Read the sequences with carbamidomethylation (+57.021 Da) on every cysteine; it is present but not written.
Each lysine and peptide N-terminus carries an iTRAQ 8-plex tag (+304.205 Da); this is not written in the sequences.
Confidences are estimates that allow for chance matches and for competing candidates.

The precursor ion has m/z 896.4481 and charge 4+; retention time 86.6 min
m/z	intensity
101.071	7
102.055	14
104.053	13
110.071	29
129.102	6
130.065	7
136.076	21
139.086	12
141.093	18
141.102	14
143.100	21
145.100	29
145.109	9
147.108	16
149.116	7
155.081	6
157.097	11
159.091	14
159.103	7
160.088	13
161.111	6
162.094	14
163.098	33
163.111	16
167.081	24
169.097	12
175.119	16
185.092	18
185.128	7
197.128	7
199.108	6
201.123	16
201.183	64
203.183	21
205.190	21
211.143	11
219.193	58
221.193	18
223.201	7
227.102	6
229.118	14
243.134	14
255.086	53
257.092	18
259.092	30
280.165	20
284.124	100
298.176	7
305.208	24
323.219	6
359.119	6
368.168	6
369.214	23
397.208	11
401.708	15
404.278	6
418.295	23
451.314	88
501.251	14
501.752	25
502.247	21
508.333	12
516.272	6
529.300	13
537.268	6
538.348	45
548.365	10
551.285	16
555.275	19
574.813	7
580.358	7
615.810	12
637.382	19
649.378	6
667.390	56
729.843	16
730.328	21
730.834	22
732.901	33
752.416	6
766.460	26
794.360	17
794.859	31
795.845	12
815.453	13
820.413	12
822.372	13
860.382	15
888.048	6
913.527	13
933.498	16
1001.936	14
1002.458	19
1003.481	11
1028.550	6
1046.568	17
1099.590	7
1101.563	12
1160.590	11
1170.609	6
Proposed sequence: SHCIAEVENDEMPADLPSLAADFVESK
Certainty: good, 90%
Alternative assignments: n/a
Modifications: only the fixed ones; Chemical formula: C140[13C]14H244N38[15N]2O53S2; Calculated mass: 3581.7479 Da; Share of listed intensity explained: 36%; Residues the ladder does not order: S1-H2, C3-I4, A5-E6, N9-E11, P13-D15, L16-A20
Identified fragments: 102.055 = E immonium; 104.053 = M immonium; 110.071 = H immonium; 280.165 = internal-LPS-H2O; 284.124 = internal-PAD; 298.176 = internal-LPS; 359.119 = internal-END; 369.214 = internal-PSLA; 397.208 = internal-PADL; 401.708 = b4^2; 451.314 = y1; 501.752 = b6^2; 529.300 = b2; 538.348 = y2; 551.285 = b7^2; 555.275 = internal-PSLAAD; 615.810 = b8^2; 649.378 = y3-H2O; 667.390 = y3; 766.460 = y4; 794.859 = b11^2; 860.382 = b12^2; 913.527 = y5; 1001.936 = b15^2; 1028.550 = y6; 1099.590 = y7; 1101.563 = b7

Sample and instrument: The sample derives from Homo sapiens. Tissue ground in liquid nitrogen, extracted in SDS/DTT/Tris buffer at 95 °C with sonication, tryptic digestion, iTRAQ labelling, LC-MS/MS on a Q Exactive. Sample conditions: material: uterosacral ligament connective tissue. Proteolysis was carried out with trypsin. MS instrument: Q Exactive.